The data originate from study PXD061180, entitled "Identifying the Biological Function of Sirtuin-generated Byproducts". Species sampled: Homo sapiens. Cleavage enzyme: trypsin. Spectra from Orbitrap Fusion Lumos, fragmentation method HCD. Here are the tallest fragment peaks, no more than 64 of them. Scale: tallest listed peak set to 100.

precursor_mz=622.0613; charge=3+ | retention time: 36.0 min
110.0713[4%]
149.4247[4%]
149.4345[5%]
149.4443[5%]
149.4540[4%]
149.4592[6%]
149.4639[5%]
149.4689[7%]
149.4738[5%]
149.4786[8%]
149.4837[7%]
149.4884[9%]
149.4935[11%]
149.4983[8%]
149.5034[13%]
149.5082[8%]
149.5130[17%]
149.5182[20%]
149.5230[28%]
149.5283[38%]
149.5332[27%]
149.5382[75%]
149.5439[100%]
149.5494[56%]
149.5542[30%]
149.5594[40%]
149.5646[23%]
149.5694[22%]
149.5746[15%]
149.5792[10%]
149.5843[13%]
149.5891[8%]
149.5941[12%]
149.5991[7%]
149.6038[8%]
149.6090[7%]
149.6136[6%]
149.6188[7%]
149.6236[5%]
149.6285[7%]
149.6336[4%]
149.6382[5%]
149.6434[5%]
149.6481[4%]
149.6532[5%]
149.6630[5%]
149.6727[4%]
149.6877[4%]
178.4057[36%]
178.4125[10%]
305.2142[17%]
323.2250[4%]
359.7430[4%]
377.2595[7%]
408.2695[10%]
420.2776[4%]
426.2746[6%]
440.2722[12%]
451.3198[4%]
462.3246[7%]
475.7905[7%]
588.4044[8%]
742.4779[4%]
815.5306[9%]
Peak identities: y1 451.3198, y4^2+ 359.7430, y5 815.5306, y5^2+ 408.2695, b3 588.4044, b5 742.4779, b6^2+ 440.2722, b7^2+ 475.7905, imm H 110.0713, intact tag 305.2142
Match: (tmtpro)-VLAPGHAVPPAVK(tmtpro) (prob. 40%)
Measured neutral mass: 1863.162 Da